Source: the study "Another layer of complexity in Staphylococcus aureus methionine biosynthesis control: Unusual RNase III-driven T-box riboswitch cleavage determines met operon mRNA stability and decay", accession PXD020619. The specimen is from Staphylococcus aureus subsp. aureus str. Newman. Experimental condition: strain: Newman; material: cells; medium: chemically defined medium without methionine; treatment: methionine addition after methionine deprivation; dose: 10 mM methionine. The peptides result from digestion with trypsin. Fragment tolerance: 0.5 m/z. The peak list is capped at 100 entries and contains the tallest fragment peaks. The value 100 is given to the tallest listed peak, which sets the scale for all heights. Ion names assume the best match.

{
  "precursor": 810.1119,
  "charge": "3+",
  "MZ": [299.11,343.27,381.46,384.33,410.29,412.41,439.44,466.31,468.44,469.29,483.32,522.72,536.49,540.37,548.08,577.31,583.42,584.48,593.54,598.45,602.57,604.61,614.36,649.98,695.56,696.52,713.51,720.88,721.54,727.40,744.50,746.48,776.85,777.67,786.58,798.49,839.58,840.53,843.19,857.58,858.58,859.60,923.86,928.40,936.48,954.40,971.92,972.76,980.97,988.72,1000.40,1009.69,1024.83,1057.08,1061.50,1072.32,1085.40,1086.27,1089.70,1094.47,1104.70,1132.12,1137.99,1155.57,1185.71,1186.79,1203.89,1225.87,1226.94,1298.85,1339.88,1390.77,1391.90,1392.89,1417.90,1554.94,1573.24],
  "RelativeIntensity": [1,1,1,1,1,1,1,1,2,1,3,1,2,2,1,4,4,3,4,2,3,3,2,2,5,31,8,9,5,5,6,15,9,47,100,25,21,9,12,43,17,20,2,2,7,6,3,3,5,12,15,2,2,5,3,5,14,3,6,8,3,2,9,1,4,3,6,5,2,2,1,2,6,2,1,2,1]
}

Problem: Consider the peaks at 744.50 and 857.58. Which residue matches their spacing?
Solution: The residue mass of leucine or isoleucine (L/I) is 113.08, which matches the gap of 113.08.

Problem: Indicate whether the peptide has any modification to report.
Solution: Yes. To be listed: a heavy SILAC label on K23.

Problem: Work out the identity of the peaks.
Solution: y4 (468.44), y5 +D (583.42), y6 +Y (746.48), y7 +I (859.60), y8 +E (988.72), y9 +T (1089.70), y10^2+ +N (602.57), y12 +TL (1417.90), y14^2+ +PG (786.58), y15^2+ +I (843.19), y21^2+ (1094.47), b6 (540.37), b8 +GF (744.50), b9 +I (857.58), b13 (1225.87), b14 +N (1339.88), b15^2+ +T (720.88), b20^2+ (1024.83), b22^2+ +II (1137.99), y10-H2O (1185.71), y14-NH3 (1554.94), y14-H2O^2+ (777.67), y19-H2O^2+ (1000.40), y21-H2O^2+ (1085.40), b8-NH3 (727.40), b9-H2O (839.58), b13-H2O^2+ (604.61), b21-H2O^2+ (1072.32), b9 iso1 (858.58), b13 iso1 (1226.94)

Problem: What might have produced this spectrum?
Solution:
- LQGLGAGFIPGTLNTEIYDSIIK(+8.01) (very high, 99%)

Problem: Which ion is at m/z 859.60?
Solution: m/z 859.60 is labelled y7, which refers to the last 7 residues (IYDSIIK), charge 1+.

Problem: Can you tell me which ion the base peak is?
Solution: The peak at m/z 786.58 is y14^2+: the last 14 residues (PGTLNTEIYDSIIK), charge 2+.